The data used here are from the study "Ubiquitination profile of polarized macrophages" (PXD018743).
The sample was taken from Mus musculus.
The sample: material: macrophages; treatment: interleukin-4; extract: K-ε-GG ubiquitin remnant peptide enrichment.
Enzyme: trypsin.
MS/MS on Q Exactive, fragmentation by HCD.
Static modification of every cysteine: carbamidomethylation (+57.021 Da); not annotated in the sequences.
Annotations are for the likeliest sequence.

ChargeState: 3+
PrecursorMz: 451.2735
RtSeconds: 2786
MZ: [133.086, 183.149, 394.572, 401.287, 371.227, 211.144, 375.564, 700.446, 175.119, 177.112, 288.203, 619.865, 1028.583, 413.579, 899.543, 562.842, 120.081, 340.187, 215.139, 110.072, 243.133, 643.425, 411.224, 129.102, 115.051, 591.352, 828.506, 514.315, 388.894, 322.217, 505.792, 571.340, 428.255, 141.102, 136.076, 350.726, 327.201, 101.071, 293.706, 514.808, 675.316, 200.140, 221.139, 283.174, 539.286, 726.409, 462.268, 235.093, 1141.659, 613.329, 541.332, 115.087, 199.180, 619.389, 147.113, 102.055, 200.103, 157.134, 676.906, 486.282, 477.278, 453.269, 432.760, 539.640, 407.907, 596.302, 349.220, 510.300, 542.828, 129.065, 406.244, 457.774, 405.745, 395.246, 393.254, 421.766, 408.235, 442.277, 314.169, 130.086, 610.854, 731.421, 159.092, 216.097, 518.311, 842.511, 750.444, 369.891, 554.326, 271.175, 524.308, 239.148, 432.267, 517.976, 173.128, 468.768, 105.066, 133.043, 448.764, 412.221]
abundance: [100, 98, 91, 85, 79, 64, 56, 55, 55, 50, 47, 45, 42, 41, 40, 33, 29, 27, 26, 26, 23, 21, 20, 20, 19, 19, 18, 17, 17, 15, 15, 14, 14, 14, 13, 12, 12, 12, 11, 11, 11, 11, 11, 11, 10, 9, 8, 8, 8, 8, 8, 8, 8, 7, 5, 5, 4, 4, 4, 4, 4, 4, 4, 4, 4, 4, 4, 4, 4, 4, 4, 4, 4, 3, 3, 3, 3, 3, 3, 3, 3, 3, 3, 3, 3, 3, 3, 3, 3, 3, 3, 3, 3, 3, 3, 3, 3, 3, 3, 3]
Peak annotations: 175.119 y1 +R | 288.203 y2 +I | 401.287 y3 +L | 643.425 y4 +K[GG] | 322.217 y4²⁺ | 700.446 y5 +G | 350.726 y5²⁺ | 828.506 y6 +Q | 899.543 y7 +A | 1028.583 y8 +E | 1141.659 y9 +L | 571.340 y9²⁺ | 619.865 y10²⁺ +P | 413.579 y10³⁺ | 211.144 b2 +LP | 453.269 b4 +LE | 524.308 b5 +A | 271.175 y2-NH3 | 406.244 y6-NH3²⁺ | 505.792 y8-H2O²⁺ | 610.854 y10-H2O²⁺ | 183.149 a2 | 314.169 internal LEA | 340.187 internal PLE | 411.224 internal PLEA | 539.286 internal PLEAQ | 596.302 internal PLEAQG | 101.071 Q immonium | 102.055 E immonium
Proposed peptides:
1. LPLEAQGK[GG]LIR, secure, 99%
Modifications: a diglycine remnant of ubiquitin on K8 | Molecular formula: C60H106N18O17 | Precursor mass error: +0.2 ppm | Observed mass: 1350.799 Da | Residues the ladder does not order: none